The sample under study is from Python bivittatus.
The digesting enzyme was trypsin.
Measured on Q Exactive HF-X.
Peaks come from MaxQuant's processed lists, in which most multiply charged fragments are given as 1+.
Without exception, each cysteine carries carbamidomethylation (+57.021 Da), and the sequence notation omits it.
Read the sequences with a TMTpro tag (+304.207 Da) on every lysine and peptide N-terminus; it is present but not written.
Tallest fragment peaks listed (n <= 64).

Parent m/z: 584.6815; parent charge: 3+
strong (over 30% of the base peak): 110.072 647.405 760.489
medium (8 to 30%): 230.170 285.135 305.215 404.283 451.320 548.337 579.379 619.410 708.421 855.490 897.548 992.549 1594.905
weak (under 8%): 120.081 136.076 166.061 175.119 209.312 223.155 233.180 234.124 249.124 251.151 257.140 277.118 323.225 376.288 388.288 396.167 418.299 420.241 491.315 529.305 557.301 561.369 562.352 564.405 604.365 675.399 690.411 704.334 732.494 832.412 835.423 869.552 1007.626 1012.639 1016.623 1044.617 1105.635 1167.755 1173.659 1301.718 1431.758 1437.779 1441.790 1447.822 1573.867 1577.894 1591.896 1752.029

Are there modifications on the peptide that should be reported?
Negative.

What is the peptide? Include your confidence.
VSGVIHFEQK [99%]

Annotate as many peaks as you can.
110.07: imm. H
647.41: b4
760.49: b5
855.49: y4
451.32: y1
548.34: b3
708.42: y3
897.55: b6
992.55: y5
619.41: a4
579.38: y2
404.28: b1
305.22: intact tag
285.14: internal-HF
562.35: y2-NH3
120.08: imm. F
257.14: internal-HF-CO
1173.66: b8
690.41: y3-H2O
732.49: a5
1752.03: p
1044.62: b7
869.55: a6
491.32: b2
376.29: a1
251.15: internal-IH
249.12: internal-FE-CO
1105.64: y6
1016.62: a7
561.37: y2-H2O
223.16: internal-IH-CO
1301.72: b9
277.12: internal-FE

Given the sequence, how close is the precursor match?
Compared with the calculated m/z (584.6815), the error amounts to 0.0 ppm.

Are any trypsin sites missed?
Zero.

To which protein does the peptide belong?
Superoxide dismutase [Cu-Zn] (SOD1, A0A9F2QB32), residues 20 to 29.

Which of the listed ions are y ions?
y1, y2, y3, y4, y5 and y6.